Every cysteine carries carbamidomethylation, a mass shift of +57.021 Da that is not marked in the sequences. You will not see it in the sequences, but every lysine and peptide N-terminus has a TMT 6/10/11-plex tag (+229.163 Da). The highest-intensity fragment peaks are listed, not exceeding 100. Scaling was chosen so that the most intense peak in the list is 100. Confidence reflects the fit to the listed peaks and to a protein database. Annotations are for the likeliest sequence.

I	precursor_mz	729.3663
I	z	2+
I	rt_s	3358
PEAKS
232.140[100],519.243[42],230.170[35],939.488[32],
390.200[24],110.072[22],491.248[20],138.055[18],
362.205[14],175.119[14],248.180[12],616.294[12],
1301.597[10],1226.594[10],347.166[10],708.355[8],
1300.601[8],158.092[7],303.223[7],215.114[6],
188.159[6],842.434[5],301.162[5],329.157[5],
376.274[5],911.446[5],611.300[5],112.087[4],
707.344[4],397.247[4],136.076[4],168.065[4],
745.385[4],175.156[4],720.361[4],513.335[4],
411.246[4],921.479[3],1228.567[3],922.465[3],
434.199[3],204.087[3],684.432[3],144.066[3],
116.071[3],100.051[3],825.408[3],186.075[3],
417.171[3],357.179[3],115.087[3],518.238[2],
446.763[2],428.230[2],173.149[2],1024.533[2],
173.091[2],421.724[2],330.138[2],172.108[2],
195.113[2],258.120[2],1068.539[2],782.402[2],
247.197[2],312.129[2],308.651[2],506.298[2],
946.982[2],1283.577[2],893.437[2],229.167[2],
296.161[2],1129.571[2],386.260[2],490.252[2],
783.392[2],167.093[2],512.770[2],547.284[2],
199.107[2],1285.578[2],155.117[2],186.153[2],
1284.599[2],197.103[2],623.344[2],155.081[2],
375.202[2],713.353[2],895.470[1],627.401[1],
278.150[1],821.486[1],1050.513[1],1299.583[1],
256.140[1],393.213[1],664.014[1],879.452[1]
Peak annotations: 175.119 -> y1, 232.140 -> y2, 347.166 -> y3, 434.199 -> y4, 547.284 -> y5, 745.385 -> y7, 842.434 -> y8, 421.724 -> y8^2, 939.488 -> y9, 1068.539 -> y10, 390.200 -> b1, 519.243 -> b2, 616.294 -> b3, 713.353 -> b4, 911.446 -> b6, 1024.533 -> b7, 1226.594 -> b9, 158.092 -> y1-17, 215.114 -> y2-17, 329.157 -> y3-18, 330.138 -> y3-17, 417.171 -> y4-17, 825.408 -> y8-17, 921.479 -> y9-18, 922.465 -> y9-17, 1050.513 -> y10-18, 893.437 -> b6-18, 362.205 -> a1, 491.248 -> a2, 720.361 -> precursor-18^2, 195.113 -> internal PP, 199.107 -> internal PT, 278.150 -> internal PPT-18, 296.161 -> internal PPT, 393.213 -> internal PPPT, 506.298 -> internal PPPTI, 611.300 -> internal PPTISN(deam), 112.087 -> imm. R-17, 230.170 -> whole tag
Assignment: CEPPPTISN(deam)GR, very high
Molecular formula: C58[13C]4H101N16[15N]O21S
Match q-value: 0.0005
Protein: C4b-binding protein alpha chain (C4BPA, Q28065)
Species: Bos taurus
Stretches of unproven order: P5-T6

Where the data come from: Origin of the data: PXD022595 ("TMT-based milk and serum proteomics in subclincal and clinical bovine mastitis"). The biological material was derived from Bos taurus. The sample: material: serum. Enzyme: trypsin. The peptides were measured on Q Exactive.